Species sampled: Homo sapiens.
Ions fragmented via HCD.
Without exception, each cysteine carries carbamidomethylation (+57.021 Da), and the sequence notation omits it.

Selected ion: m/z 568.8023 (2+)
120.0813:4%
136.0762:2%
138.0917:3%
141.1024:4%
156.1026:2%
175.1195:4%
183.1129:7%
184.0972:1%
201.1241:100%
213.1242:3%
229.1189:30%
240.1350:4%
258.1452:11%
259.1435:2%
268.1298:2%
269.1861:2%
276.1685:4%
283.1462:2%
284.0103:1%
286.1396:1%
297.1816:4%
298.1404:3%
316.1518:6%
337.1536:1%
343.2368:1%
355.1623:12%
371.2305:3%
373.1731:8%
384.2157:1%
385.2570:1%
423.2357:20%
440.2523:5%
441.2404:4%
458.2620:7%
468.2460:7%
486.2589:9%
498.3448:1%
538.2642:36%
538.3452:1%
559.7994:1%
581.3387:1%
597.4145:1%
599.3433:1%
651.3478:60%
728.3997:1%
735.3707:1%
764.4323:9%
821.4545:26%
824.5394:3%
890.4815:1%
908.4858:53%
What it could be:
1) DLSGLIDFTR, very high, 99%
Modified residues: none
Chemical formula: C50H81N13O17
Explained intensity: 88%
From protein: Disabled homolog 2-interacting protein (DAB2IP, Q5VWQ8)
Location: 690-699
Species: Homo sapiens
Assigned peaks: 120.0813 = imm(F), 175.1195 = y1, 201.1241 = a2, 229.1189 = b2, 240.1350 = int LSG-H2O, 258.1452 = int LSG, 259.1435 = y2-NH3, 276.1685 = y2, 298.1404 = b3-H2O, 316.1518 = b3, 355.1623 = b4-H2O, 371.2305 = int LSGL, 373.1731 = b4, 423.2357 = y3, 458.2620 = a5, 468.2460 = b5-H2O, 486.2589 = b5, 538.2642 = y4, 559.7994 = prec-H2O(2+), 599.3433 = b6, 651.3478 = y5, 764.4323 = y6, 821.4545 = y7, 890.4815 = y8-H2O, 908.4858 = y8